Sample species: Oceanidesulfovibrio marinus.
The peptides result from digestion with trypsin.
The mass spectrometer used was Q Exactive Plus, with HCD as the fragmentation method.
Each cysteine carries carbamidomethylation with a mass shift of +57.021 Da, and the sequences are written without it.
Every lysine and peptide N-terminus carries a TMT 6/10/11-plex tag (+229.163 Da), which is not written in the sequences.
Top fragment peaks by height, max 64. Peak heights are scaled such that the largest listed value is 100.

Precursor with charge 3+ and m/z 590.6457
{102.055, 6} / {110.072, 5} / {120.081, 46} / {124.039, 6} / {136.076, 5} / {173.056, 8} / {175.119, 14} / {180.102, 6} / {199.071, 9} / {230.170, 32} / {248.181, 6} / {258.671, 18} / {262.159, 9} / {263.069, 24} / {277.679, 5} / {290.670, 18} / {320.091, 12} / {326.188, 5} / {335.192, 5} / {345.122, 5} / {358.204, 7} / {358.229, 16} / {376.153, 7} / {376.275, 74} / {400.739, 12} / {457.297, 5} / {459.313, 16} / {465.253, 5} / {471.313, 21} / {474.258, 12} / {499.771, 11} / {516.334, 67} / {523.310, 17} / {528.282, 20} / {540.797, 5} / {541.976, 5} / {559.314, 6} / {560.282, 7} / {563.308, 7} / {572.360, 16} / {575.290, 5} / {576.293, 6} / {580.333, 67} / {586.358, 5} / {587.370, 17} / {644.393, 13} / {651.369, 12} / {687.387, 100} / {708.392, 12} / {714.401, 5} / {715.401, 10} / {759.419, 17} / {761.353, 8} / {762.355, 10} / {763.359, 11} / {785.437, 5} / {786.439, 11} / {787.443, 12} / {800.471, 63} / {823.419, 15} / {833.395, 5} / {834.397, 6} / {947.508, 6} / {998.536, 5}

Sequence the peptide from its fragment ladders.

Precursor (3+) at m/z 590.6457: neutral mass 1768.915 Da.

We read the y series from the C-terminus, starting from water plus a proton (19.018):
y1 376.275: +357.257 = K(+229.16)
y2 523.310: +147.035 = M(+15.99)
y3 580.333: +57.023 = G
y4 651.369: +71.036 = A
y5 708.392: +57.023 = G
y6 823.419: +115.027 = D
Subtracting the last y ion from MH+: 946.50 = a gap that this step does not resolve

b series, N-terminal end first, starting from the mass of a proton (1.007):
b1 358.229: +357.222 = Q with the terminal +229.16
b2 471.313: +113.084 = L/I
b3 572.360: +101.047 = T
b4 687.387: +115.027 = D
b5 800.471: +113.084 = L/I
b6 947.508: +147.037 = M(+15.99)

Sequence matched: QITDLM[+15.9949]DGAGM[+15.9949]K (theoretical mass 1768.911 Da). The masses do not tell L from I, so that choice is not read from the ladders.

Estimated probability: 99%
Marked peaks:
- internal DG, 173.056
- whole tag, 230.170
- y_3-CH4SO++, 258.671
- y_2++, 262.159
- internal M[+15.9949]D, 263.069
- y_3++, 290.670
- internal M[+15.9949]DG, 320.091
- y_4++, 326.188
- b_1, 358.229
- internal DLM[+15.9949], 376.153
- y_1, 376.275
- y_2-CH4SO, 459.313
- b_2, 471.313
- y_3-CH4SO, 516.334
- y_2, 523.310
- y_3-NH3, 563.308
- b_3, 572.360
- y_3, 580.333
- y_4-CH4SO, 587.370
- y_5-CH4SO, 644.393
- y_4, 651.369
- b_4, 687.387
- y_5, 708.392
- y_6-CH4SO, 759.419
- b_5, 800.471
- y_6, 823.419
- b_6, 947.508
- b_7-CH4SO, 998.536